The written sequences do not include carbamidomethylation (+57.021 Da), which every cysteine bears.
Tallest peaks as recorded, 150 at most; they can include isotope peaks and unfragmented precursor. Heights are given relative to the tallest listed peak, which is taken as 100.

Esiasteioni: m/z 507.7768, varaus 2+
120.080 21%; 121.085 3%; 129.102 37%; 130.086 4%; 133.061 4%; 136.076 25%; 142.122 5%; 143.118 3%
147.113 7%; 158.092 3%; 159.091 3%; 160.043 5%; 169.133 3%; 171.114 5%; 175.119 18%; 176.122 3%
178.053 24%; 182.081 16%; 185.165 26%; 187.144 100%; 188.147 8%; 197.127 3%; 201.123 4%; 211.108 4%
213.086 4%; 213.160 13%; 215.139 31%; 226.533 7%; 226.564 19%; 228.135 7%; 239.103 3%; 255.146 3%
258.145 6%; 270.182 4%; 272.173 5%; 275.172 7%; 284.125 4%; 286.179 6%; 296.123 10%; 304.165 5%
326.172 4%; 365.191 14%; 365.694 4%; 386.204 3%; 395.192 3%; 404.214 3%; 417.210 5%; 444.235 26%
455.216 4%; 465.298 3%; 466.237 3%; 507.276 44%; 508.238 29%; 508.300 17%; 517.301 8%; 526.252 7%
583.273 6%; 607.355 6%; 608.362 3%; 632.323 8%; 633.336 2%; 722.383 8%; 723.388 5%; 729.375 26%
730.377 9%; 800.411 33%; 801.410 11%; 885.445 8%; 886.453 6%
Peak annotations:
| m/z | ion |
|---|---|
| 147.113 | y1+ |
| 275.172 | y2+ |
| 404.214 | y3+ |
| 517.301 | y4+ |
| 632.323 | y5+ |
| 729.375 | y6+ |
| 365.191 | y6++ |
| 800.411 | y7+ |
| 215.139 | b2+ |
| 286.179 | b3+ |
| 129.102 | y1-H2O+ |
| 130.086 | y1-NH3+ |
| 258.145 | y2-NH3+ |
| 386.204 | y3-H2O+ |
| 197.127 | b2-H2O+ |
| 722.383 | b7-H2O+ |
| 187.144 | a2+ |
| 213.086 | internal PD |
| 284.125 | internal APD |
| 326.172 | internal PDL |
| 455.216 | internal PDLE |
| 583.273 | internal PDLEQ |
| 188.147 | a2+ 13C |
| 365.694 | y6++ 13C |
| 723.388 | b7-H2O+ 13C |
| 730.377 | y6+ 13C |
| 801.410 | y7+ 13C |
Putative IDs:
- TIAPDLEQK (near certain, 99%)
Monoisotopic mass: 1013.5393 Da
Error: -0.3 ppm
Backbone bonds with an ion: 7 of 8
From protein: Phosphotransacetylase (Ferpe_0345, H9UAE3)
Residues: 141-149
Protein's organism: Fervidobacterium pennivorans
Measured neutral mass: 1013.539 Da
Order taken from the database: T1-I2

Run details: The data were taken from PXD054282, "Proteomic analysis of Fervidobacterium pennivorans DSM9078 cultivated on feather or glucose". Source organism: Fervidobacterium pennivorans DSM 9078. The sample: strain: DSM 9078; genome: CP003260. The proteins had been digested by trypsin. The instrument was Orbitrap Exploris 480.